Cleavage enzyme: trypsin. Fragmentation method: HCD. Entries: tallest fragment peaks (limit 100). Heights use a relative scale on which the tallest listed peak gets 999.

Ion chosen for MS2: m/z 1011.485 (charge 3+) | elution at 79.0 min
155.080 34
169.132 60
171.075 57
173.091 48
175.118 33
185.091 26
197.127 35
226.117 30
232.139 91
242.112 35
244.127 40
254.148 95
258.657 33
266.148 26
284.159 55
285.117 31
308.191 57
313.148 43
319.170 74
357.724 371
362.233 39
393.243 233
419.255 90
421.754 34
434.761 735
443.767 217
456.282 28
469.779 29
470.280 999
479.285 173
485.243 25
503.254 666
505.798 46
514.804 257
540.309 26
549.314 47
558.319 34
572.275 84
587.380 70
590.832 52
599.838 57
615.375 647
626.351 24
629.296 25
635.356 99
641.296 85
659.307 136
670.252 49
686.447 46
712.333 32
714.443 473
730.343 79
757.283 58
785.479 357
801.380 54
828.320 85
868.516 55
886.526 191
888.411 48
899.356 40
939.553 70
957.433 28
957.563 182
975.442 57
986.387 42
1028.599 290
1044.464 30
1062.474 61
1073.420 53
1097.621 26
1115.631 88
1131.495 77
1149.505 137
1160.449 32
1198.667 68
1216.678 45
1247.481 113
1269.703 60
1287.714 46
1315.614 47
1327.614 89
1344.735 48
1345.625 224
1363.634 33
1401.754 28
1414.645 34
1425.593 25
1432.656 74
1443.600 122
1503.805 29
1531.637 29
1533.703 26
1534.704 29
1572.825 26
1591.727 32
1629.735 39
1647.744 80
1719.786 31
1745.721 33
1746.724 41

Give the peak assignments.
175.118 → y1+ +R
232.139 → y2+ +G
319.170 → y3+ +S
503.254 → y5+ +PS
670.252 → y6+ +S[+79.9663]
757.283 → y7+ +S
828.320 → y8+ +A
899.356 → y9+ +A
986.387 → y10+ +S
1073.420 → y11+ +S
1160.449 → y12+ +S
1247.481 → y13+ +S
1443.600 → y15+ +PV
1745.721 → y19+
362.233 → b1+ +[+304.2071]-G
419.255 → b2+ +G
615.375 → b4+ +PV
714.443 → b5+ +V
785.479 → b6+ +A
886.526 → b7+ +T
957.563 → b8+ +A
1028.599 → b9+ +A
1115.631 → b10+ +S
1216.678 → b11+ +T
1287.714 → b12+ +A
1344.735 → b13+ +G
1401.754 → b14+ +G
485.243 → y5-H2O+
572.275 → y6-H3PO4+
659.307 → y7-H3PO4+
730.343 → y8-H3PO4+
801.380 → y9-H3PO4+
888.411 → y10-H3PO4+
975.442 → y11-H3PO4+
1062.474 → y12-H3PO4+
1149.505 → y13-H3PO4+
1345.625 → y15-H3PO4+
1425.593 → y15-H2O+
1432.656 → y16-H3PO4+
1533.703 → y17-H3PO4+
1647.744 → y19-H3PO4+
868.516 → b7-H2O+
939.553 → b8-H2O+
1097.621 → b10-H2O+
1198.667 → b11-H2O+
1269.703 → b12-H2O+
587.380 → a4+
686.447 → a5+
155.080 → int. GP
169.132 → int. PV-CO
173.091 → int. AT
185.091 → int. SP
197.127 → int. PV
226.117 → int. ATA-H2O
244.127 → int. ATA
254.148 → int. GPV
266.148 → int. SPV-H2O
284.159 → int. SPV
1534.704 → y17-H3PO4+ isotope
1746.724 → y19+ isotope

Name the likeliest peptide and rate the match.
[+304.2071]-GGPVVATAASTAGGTSPVSSSSAASS[+79.9663]PSSGR (very high, 99%)

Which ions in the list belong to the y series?
y1, y2, y3, y5, y6, y7, y8, y9, y10, y11, y12, y13, y15 and y19.

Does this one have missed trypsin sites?
Count: 0.

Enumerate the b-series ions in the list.
b1, b2, b4, b5, b6, b7, b8, b9, b10, b11, b12, b13 and b14.

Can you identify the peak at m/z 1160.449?
m/z 1160.449 is due to y12+, that is, the last 12 residues (SSSAASSPSSGR), charge 1+.